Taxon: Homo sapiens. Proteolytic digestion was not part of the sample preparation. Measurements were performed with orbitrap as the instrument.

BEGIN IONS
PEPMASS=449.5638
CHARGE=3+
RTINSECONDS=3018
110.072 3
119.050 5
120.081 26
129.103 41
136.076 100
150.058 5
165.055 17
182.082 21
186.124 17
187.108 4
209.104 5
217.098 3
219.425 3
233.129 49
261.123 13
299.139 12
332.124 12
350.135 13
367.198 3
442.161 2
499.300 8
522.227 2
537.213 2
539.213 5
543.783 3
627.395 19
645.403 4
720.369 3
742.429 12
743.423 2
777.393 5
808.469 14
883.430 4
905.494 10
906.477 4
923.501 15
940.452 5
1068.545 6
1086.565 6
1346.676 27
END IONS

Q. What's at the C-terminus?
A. Y, tyrosine.

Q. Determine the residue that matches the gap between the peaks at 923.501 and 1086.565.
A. Here the gap is 163.064, a match for tyrosine (Y) with its residue mass of 163.063.

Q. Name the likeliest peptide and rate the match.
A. PYYDSRVVGKY (0.99)

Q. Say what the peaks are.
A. imm(Y) 136.076 | y1 182.082 | int. GK 186.124 | a2 233.129 | b2 261.123 | y3 367.198 | int. YYD 442.161 | int. YDSR 522.227 | b4 539.213 | y9^2+ 543.783 | y7 808.469 | y8-H2O 905.494 | y8-NH3 906.477 | y8 923.501 | y9-H2O 1068.545 | y9 1086.565 | precursor 1346.676

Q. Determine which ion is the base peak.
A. mz=136.076; ion=imm(Y); description=the immonium ion of tyrosine

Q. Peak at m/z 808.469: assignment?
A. For m/z 808.469, the assignment is y7: the last 7 residues (SRVVGKY), charge 1+.

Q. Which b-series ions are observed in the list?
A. b2 and b4.